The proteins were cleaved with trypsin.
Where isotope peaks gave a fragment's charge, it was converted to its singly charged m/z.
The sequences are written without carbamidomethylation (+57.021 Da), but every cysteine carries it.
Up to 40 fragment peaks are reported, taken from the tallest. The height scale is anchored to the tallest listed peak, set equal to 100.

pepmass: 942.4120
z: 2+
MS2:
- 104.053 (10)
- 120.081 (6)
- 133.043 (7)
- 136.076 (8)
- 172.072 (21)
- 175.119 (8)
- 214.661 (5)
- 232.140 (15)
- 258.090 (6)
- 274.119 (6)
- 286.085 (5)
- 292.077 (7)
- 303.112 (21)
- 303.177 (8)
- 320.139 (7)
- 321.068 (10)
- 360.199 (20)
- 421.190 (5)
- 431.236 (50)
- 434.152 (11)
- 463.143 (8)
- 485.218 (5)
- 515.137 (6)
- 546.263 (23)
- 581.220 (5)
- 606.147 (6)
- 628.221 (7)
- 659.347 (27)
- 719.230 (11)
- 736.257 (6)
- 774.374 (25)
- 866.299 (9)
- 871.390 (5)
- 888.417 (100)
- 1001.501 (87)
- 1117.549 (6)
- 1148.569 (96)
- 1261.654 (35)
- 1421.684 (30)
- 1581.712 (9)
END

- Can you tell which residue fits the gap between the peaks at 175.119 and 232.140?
  The difference is 57.021, which corresponds to glycine (G), residue mass 57.021.

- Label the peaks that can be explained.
  175.12 is y1 +R; 232.14 is y2 +G; 303.18 is y3 +A; 360.20 is y4 +G; 431.24 is y5 +A; 546.26 is y6 +D; 659.35 is y7 +L; 774.37 is y8 +D; 888.42 is y9 +N; 1001.50 is y10 +I; 1148.57 is y11 +F; 1261.65 is y12 +L; 1421.68 is y13 +C; 1581.71 is y14 +C; 172.07 is b2 +GN; 303.11 is b3 +M; 463.14 is b4 +C; 736.26 is b6 +CL; 871.39 is y9-NH3; 286.09 is b3-NH3; 606.15 is b5-NH3; 719.23 is b6-NH3; 866.30 is b7-NH3; 292.08 is int MC; 321.07 is int CC; 421.19 is int CLF; 434.15 is int CCL; 581.22 is int CCLF; 104.05 is imm(M); 120.08 is imm(F); 133.04 is imm(C(cam))

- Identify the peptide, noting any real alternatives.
  - GNMCCLFINDLDAGAGR (99%)